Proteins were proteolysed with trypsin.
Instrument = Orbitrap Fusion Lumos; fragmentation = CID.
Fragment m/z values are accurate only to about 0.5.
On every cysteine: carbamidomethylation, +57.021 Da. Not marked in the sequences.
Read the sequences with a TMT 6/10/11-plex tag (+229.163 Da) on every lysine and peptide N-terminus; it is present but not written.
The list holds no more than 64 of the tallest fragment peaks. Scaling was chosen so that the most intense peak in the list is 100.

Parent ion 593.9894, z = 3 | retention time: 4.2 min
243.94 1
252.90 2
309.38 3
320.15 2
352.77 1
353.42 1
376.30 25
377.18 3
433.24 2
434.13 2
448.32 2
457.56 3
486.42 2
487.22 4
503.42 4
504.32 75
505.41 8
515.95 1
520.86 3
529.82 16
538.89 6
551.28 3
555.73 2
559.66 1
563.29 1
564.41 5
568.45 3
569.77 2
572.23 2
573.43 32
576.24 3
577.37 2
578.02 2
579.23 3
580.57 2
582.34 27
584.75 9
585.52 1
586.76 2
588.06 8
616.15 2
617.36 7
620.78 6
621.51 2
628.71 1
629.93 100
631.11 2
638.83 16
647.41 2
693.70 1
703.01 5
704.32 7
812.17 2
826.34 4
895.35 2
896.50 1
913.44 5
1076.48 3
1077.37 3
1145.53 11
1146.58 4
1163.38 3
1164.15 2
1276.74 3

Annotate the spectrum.
376.30 [y1 +K] | 504.32 [y2 +Q] | 617.36 [y3 +I] | 309.38 [y3++] | 704.32 [y4 +S] | 576.24 [b4] | 826.34 [b6 +SY] | 913.44 [b7 +S] | 1076.48 [b8 +Y] | 538.89 [b8++] | 1163.38 [b9 +S] | 582.34 [b9++] | 1276.74 [b10 +I] | 638.83 [b10++] | 703.01 [b11++ +Q] | 487.22 [y2-NH3] | 448.32 [b7-H2O++] | 529.82 [b8-H2O++] | 1145.53 [b9-H2O] | 573.43 [b9-H2O++] | 629.93 [b10-H2O++] | 588.06 [precursor-H2O+++] | 377.18 [y1 isotope] | 505.41 [y2 isotope] | 1077.37 [b8 isotope] | 1146.58 [b9-H2O isotope]

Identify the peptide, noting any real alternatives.
TTSGSYSYSIQK, probability 0.99

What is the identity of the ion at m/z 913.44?
m/z 913.44 = b7; the first 7 residues (TTSGSYS), charge 1+.

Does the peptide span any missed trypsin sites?
No missed sites.